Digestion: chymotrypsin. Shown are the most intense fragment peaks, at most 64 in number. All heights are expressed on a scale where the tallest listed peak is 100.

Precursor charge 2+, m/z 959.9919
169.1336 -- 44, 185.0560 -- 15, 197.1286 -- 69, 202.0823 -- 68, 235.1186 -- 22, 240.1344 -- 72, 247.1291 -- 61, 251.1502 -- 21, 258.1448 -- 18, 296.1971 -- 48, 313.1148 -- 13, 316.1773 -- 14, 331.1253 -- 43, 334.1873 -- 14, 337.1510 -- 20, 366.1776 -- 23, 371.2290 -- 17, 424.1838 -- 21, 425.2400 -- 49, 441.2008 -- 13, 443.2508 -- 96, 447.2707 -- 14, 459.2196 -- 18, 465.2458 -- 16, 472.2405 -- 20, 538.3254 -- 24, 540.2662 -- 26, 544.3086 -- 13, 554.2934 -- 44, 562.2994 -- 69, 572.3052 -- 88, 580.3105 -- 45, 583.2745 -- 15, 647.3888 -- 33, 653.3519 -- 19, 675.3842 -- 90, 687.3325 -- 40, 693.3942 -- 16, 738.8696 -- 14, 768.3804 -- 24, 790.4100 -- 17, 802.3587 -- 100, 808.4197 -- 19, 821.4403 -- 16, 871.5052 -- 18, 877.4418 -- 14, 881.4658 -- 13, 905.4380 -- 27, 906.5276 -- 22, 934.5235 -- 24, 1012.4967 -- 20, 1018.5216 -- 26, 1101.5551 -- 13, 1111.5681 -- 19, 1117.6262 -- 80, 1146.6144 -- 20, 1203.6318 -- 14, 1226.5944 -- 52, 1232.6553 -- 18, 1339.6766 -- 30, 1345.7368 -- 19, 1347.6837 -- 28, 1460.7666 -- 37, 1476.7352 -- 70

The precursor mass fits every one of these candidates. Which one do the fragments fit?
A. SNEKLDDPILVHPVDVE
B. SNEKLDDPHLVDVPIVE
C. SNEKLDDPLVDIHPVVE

C, which is SNEKLDDPLVDIHPVVE.

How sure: almost certain
Peak annotations:
- 247.1291: y2+
- 443.2508: y4+
- 580.3105: y5+
- 693.3942: y6+
- 808.4197: y7+
- 1117.6262: y10+
- 1232.6553: y11+
- 1347.6837: y12+
- 1460.7666: y13+
- 202.0823: b2+
- 331.1253: b3+
- 459.2196: b4+
- 572.3052: b5+
- 687.3325: b6+
- 802.3587: b7+
- 1012.4967: b9+
- 1111.5681: b10+
- 1226.5944: b11+
- 1339.6766: b12+
- 1476.7352: b13+
- 738.8696: b13++
- 425.2400: y4-H2O+
- 562.2994: y5-H2O+
- 675.3842: y6-H2O+
- 790.4100: y7-H2O+
- 185.0560: b2-NH3+
- 313.1148: b3-H2O+
- 554.2934: b5-H2O+
- 544.3086: a5+
- 169.1336: PV-CO internal
- 197.1286: PV internal
- 235.1186: HP internal
- 240.1344: EK-H2O internal
- 251.1502: IH internal
- 258.1448: EK internal
- 296.1971: PVV internal
- 334.1873: HPV internal
- 366.1776: DIH internal
- 371.2290: EKL internal
- 441.2008: LDDP internal
- 447.2707: IHPV internal
- 465.2458: VDIH internal
- 472.2405: KLDD internal
- 538.3254: PLVDI internal